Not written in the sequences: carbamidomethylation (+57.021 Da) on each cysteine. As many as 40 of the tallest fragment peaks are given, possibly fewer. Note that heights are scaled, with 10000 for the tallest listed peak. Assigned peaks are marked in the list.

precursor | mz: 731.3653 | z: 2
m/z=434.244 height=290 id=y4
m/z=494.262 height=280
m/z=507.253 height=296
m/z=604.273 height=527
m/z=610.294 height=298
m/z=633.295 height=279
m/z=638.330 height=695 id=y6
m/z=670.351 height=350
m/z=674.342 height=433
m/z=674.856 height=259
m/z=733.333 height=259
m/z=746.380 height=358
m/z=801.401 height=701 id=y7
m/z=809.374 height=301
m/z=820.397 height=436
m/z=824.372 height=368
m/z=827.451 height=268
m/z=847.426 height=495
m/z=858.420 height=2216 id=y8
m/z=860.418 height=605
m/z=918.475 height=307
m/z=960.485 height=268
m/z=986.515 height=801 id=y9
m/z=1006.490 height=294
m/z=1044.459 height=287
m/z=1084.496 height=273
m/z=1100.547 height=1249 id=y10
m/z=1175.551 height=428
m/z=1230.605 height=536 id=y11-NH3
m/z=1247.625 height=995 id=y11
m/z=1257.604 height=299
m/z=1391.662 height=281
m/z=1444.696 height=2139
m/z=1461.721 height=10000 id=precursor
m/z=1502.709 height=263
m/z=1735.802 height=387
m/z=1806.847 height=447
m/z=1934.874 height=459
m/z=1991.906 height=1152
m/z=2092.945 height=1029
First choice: DVFNKGYGFGMVK, probability 99%
Monoisotopic mass: 1460.7122 Da; Intensity explained: 55%; Protein match: Non-selective voltage-gated ion channel VDAC3 (Vdac3, Q60931); Protein's organism: Mus musculus; Neutral mass: 1460.716 Da; Stretches of unproven order: D1-V2, G8-F9, G10-K13

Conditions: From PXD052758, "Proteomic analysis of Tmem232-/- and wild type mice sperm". Material from Mus musculus was analysed. Sample conditions: material: sperm from caudal epididymis; time: 8 weeks old; multiplexed genotypes: Tmem232 knockout and wild type. Peptides were produced with trypsin as the protease. Run on timsTOF Pro. Where isotope peaks gave a fragment's charge, it was converted to its singly charged m/z.